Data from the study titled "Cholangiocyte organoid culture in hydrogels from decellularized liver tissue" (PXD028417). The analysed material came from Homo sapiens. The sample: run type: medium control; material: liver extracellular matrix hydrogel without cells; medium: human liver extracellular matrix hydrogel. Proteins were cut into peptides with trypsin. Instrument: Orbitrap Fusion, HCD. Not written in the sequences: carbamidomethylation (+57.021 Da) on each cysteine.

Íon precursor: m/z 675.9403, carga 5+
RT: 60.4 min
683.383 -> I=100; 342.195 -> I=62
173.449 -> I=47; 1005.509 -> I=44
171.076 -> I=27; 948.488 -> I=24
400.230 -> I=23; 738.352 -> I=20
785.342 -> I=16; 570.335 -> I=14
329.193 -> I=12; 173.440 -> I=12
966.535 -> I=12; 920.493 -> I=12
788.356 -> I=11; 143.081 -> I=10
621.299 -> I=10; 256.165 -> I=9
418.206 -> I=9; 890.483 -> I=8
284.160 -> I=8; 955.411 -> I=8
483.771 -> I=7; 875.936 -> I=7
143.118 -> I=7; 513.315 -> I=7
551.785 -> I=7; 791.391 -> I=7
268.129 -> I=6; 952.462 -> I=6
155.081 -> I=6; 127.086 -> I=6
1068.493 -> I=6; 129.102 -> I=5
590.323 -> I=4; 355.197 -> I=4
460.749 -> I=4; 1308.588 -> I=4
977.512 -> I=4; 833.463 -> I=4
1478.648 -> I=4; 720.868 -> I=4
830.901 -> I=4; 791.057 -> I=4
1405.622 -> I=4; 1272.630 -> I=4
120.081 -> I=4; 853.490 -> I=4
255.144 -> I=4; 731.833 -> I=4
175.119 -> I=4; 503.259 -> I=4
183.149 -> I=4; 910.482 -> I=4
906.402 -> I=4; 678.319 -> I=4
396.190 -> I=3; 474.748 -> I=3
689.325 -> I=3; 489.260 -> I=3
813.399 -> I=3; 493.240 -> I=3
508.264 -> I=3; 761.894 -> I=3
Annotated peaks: [(175.119, "y1"), (329.193, "y3"), (400.230, "y4"), (513.315, "y5"), (570.335, "y6"), (683.383, "y7"), (342.195, "y7^2+"), (853.490, "y9"), (966.535, "y10"), (483.771, "y10^2+"), (489.260, "y16^3+"), (875.936, "y19^2+"), (791.057, "y26^3+"), (738.352, "b8"), (418.206, "b9^2+"), (948.488, "b10"), (474.748, "b10^2+"), (1005.509, "b11"), (503.259, "b11^2+"), (551.785, "b12^2+"), (1272.630, "b14"), (720.868, "b16^2+"), (813.399, "b18^2+"), (255.144, "y2-17"), (920.493, "a10"), (977.512, "a11"), (127.086, "int(GP-28)"), (143.081, "int(P[Oxidation]G-28)"), (155.081, "int(GP)"), (171.076, "int(P[Oxidation]G)"), (268.129, "int(GPP[Oxidation])"), (284.160, "int(P[Oxidation]GL)"), (355.197, "int(AP[Oxidation]GL)"), (396.190, "int(P[Oxidation]GPAG)"), (493.240, "int(PP[Oxidation]GPAG)"), (791.391, "y26^3+ 13C")]
Putative peptide: DGPRGPTGPIGPP[Oxidation]GPAGQP[Oxidation]GDKGEGGAP[Oxidation]GLP[Oxidation]GIAGPR [40%]